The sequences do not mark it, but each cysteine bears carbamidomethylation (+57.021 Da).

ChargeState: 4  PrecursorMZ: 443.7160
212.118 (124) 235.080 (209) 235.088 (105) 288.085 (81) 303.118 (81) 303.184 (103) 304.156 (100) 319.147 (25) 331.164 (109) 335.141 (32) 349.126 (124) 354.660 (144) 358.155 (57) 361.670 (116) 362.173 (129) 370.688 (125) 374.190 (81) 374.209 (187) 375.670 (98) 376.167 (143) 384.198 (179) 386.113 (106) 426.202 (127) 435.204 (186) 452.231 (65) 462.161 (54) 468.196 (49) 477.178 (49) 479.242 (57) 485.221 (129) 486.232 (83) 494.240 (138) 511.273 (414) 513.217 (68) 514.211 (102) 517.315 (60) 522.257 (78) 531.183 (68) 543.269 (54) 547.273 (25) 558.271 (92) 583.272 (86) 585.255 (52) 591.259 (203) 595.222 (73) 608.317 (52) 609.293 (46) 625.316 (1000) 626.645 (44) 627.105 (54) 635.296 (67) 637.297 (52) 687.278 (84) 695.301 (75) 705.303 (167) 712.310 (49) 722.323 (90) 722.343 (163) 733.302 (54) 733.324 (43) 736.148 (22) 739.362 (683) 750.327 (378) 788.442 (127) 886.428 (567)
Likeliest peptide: GTNWQDAIFNNHAQR
Estimated confidence: 90%
Elemental formula: C76H110N26O24; Intensity explained: 35%; Neutral mass: 1770.835 Da; Residues whose order the peaks leave open: G1-I8, H12-R15
Ions assigned: 625.316 is y5+ | 739.362 is y6+ | 886.428 is y7+ | 511.273 is y4+ | 435.204 is y7-NH3++ | 361.670 is y6-NH3++ | 513.217 is int(FNNH)

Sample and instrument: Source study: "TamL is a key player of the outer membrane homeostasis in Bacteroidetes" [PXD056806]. The material is from Flavobacterium johnsoniae. Conditions of this sample: medium: CYE medium. The peptides come from proteins digested with trypsin. The measurements were made on timsTOF Pro.